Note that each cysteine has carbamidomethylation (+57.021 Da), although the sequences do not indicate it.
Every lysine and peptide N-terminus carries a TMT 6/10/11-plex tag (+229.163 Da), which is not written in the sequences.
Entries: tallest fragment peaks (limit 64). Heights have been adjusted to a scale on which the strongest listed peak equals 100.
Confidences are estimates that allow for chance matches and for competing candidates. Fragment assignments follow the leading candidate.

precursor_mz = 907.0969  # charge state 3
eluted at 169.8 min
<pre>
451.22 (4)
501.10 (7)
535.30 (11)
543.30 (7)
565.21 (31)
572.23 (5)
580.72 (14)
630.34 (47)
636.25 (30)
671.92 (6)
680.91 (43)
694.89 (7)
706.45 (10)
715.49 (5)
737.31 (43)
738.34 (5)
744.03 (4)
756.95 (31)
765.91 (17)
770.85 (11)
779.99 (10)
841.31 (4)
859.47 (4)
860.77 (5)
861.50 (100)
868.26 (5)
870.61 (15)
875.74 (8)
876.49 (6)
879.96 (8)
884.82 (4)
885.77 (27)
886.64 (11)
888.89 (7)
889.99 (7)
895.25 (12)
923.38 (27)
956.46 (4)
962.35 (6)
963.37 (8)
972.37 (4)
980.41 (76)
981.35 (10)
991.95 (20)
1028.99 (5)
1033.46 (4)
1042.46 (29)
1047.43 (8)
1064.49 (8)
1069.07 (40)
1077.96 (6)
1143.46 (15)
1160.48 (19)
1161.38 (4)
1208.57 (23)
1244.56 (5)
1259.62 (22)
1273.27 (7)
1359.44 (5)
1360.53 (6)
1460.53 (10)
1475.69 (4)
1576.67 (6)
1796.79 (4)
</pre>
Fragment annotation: 451.22 (y3 +M(+15.99)ER), 565.21 (y4 +N), 636.25 (y5 +A), 737.31 (y6 +T), 923.38 (y7 +W), 980.41 (y8 +G), 1143.46 (y9 +Y), 572.23 (y9 2+), 1244.56 (y10 +T), 1359.44 (y11 +S(+27.99)), 1460.53 (y12 +T), 543.30 (b3 +LVT), 630.34 (b4 +S), 1047.43 (b7 +PCC), 1160.48 (b8 +I), 1259.62 (b9 +V), 680.91 (b10 2+ +T), 1475.69 (b11 +S(+27.99)), 1576.67 (b12 +T), 870.61 (b13 2+ +Y), 1796.79 (b14 +G), 991.95 (b15 2+ +W), 1042.46 (b16 2+ +T), 1077.96 (b17 2+ +A), 1208.57 (b19 2+ +NM(+15.99)), 1273.27 (b20 2+ +E), 962.35 (y8-H2O), 963.37 (y8-NH3), 779.99 (b12-H2O 2+), 861.50 (b13-H2O 2+), 889.99 (b14-H2O 2+), 1033.46 (b16-H2O 2+), 1069.07 (b17-H2O 2+), 859.47 (a6), 981.35 (y8 isotope), 1161.38 (b8 isotope)
Best hit: LVTSPCCIVTS(+27.99)TYGWTANM(+15.99)ER, fairly confident, 85%
PTMs: formylation on S11 and oxidation on M19
Calculated mass: 2718.2655 Da
Precursor mass error: +1.3 ppm
Matched intensity: 74%
Backbone bonds with an ion: 16 of 20
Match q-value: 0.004
Protein match: Heat shock protein HSP 90-alpha (HSP90AA1, P07900)

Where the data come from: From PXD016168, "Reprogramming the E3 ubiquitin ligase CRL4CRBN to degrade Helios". The sample analysed here came from Homo sapiens. Urea lysis, reduction/alkylation, methanol/chloroform precipitation, LysC/trypsin digestion, TMT 11-plex labelling, high-pH reversed-phase fractionation into 24 pooled fractions; nanoLC 190 min gradient on Orbitrap Fusion Lumos. Digest: trypsin. Acquisition: CID on Orbitrap Fusion Lumos. MS2 resolution: low (0.5 m/z tolerance).